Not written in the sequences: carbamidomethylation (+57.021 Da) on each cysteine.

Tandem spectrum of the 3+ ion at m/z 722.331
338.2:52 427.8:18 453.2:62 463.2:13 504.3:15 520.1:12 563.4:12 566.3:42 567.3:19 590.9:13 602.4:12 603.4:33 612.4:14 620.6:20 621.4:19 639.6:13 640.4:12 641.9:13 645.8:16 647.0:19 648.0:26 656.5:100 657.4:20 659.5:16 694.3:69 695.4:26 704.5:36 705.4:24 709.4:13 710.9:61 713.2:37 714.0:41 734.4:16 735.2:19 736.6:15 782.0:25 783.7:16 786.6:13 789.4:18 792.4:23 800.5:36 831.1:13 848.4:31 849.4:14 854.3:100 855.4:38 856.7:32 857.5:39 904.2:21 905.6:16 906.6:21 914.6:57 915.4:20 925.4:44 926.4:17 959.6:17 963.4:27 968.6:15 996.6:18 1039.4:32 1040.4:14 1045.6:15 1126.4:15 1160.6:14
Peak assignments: {"338.2": "y2+", "453.2": "y3+", "566.3": "y4+", "694.3": "y5+", "854.3": "y6+", "427.8": "y6++", "925.4": "y7+", "463.2": "y7++", "1039.4": "y8+", "520.1": "y8++", "659.5": "y10++", "782.0": "y12++", "504.3": "b4+", "603.4": "b5+", "734.4": "b6+", "848.4": "b7+", "963.4": "b8+", "1126.4": "b9+", "656.5": "b11++", "736.6": "b12++", "800.5": "b13++", "856.7": "b14++", "914.6": "b15++", "567.3": "y4+ isotope", "695.4": "y5+ isotope", "849.4": "b7+ isotope", "855.4": "y6+ isotope", "926.4": "y7+ isotope", "1040.4": "y8+ isotope"}
Proposed peptide: KFVEVMNDYNACQIDYR
Posterior probability: 0.99
Modified residues: only the fixed ones
Intensity explained: 58%
Bond coverage: 12 of 16
Precursor neutral mass: 2163.971 Da
Residues the ladder does not order: K1-E4, Y16-R17

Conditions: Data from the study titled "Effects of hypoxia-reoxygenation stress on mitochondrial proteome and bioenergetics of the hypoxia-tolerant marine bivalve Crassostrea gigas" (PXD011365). Source species: Magallana gigas. Sample details: material: gill mitochondria; extract: phosphoprotein-enriched mitochondrial proteins. The enzyme used for digestion was trypsin. Fragment tolerance: 0.5 m/z.